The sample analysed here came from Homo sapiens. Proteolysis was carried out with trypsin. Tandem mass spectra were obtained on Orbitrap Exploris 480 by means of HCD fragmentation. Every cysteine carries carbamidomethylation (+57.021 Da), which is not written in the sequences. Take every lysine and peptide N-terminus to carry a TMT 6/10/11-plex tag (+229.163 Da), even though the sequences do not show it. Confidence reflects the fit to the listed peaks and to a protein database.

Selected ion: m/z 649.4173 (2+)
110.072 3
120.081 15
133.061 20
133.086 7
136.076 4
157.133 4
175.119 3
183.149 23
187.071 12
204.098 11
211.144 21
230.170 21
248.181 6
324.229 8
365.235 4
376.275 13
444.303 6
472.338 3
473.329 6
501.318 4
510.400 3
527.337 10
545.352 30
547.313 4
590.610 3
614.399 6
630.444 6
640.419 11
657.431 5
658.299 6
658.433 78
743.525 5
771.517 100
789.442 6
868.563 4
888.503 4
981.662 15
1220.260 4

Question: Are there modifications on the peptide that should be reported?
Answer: No, none to report.

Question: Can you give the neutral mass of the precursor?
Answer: (m/z − 1.00728) × 2 = 1296.820 Da.

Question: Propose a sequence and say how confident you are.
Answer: TLTLLPLLAN
Match probability: 0.99

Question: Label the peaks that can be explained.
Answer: 133.061 y1 | 183.149 internal LP-CO | 187.071 y2-NH3 | 204.098 y2 | 211.144 internal LP | 230.170 cleaved tag | 324.229 internal LLP | 444.303 b2 | 527.337 b3-H2O | 545.352 b3 | 640.419 prec-H2O^2 | 658.433 b4 | 743.525 a5 | 771.517 b5 | 868.563 b6 | 981.662 b7

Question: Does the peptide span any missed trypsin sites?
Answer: No missed sites.

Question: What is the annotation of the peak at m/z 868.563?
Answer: mz=868.563; ion=b6; description=the first 6 residues (TLTLLP), charge 1+

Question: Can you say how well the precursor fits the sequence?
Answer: The expected m/z is 649.4183, making the error -1.5 ppm.

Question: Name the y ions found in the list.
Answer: y1 and y2.